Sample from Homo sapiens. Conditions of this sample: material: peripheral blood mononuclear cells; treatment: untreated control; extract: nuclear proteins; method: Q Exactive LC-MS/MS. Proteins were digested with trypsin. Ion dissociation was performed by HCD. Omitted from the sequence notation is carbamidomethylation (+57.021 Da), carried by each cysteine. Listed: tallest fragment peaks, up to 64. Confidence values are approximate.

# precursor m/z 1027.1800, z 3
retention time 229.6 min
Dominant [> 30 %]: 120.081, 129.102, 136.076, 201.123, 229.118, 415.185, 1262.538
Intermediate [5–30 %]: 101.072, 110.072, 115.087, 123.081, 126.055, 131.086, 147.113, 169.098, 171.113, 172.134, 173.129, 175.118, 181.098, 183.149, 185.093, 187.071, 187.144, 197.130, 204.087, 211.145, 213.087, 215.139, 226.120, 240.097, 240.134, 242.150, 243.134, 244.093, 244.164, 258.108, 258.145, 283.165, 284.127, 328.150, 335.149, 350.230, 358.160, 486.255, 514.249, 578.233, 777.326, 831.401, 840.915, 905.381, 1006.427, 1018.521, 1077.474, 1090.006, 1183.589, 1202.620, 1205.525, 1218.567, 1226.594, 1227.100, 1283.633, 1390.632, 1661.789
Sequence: DLEGVISGLQEYLGTIKGQATQAQNECR isolated at M+1, 85%
Mods: only the fixed ones
Chemical formula: C129H212N38O47S
Intensity explained: 66%
Bonds covered: 16 of 27
Source protein: Centriolin (CNTRL, Q7Z7A1)
Taxon: Homo sapiens
Order not fixed by the main ion series: D1-L2, S7-L13, G14-I16, A23-Q24, N25-E26
Fragment annotation:
| m/z | ion |
|---|---|
| 175.118 | y1 |
| 335.149 | y2 |
| 578.233 | y4 |
| 777.326 | y6 |
| 905.381 | y7 |
| 1006.427 | y8 |
| 1077.474 | y9 |
| 1205.525 | y10 |
| 1262.538 | y11 |
| 1390.632 | y12 |
| 1661.789 | y15 |
| 831.401 | y15++ |
| 1226.594 | y22++ |
| 229.118 | b2 |
| 358.160 | b3 |
| 415.185 | b4 |
| 514.249 | b5 |
| 201.123 | a2 |
| 486.255 | a5 |
| 171.113 | int GL |
| 187.071 | int EG |
| 187.144 | int TI-CO |
| 197.130 | int TI-H2O |
| 215.139 | int TI |
| 240.097 | int QE-H2O |
| 240.134 | int ISG-H2O |
| 242.150 | int LQ |
| 243.134 | int LE |
| 244.093 | int NE |
| 258.108 | int QE |
| 258.145 | int ISG |
| 101.072 | imm(Q) |
| 136.076 | imm(Y) |
| 1227.100 | y22++ 13C |